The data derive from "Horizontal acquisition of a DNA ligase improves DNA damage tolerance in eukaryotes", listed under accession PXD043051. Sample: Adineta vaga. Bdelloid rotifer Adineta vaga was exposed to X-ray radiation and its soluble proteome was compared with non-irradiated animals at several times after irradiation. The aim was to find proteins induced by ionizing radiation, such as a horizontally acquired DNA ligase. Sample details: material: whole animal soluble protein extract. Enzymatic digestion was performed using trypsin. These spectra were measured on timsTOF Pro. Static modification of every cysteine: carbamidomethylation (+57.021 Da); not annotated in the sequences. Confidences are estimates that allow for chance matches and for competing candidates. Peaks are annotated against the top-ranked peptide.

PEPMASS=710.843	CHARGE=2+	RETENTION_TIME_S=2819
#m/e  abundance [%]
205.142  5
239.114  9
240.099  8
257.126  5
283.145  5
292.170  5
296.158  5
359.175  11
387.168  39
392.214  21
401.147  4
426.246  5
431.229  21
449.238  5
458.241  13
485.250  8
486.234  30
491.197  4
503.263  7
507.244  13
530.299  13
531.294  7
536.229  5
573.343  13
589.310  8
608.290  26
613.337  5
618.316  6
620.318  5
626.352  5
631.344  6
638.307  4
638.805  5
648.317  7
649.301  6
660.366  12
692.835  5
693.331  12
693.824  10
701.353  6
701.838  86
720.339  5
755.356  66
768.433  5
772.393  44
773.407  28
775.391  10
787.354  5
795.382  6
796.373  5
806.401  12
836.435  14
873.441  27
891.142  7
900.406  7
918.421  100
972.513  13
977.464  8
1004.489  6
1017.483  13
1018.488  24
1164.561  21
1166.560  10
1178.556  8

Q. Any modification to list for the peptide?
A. None to report.

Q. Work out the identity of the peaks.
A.
  392.21 y4
  507.24 y5 +D
  608.29 y6 +T
  755.36 y7 +F
  918.42 y8 +Y
  1017.48 y9 +V
  1164.56 y10 +F
  257.13 b2 +QQ
  503.26 b4 +FV
  900.41 y8-H2O
  638.31 y11-NH3++
  239.11 b2-H2O
  240.10 b2-NH3
  387.17 b3-NH3
  485.25 b4-H2O
  486.23 b4-NH3
  648.32 b5-H2O
  649.30 b5-NH3
  795.38 b6-H2O
  796.37 b6-NH3
  701.84 parent-H2O++
  638.81 y11-NH3++ 13C

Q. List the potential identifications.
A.
  QQFVYFTDTSGK	0.99
Probably co-isolated: SLFTVTPGSEQVR/2 at m/z 710.88, with b4 449.24, y4 531.29, y7 772.39, y8 873.44, y9 972.51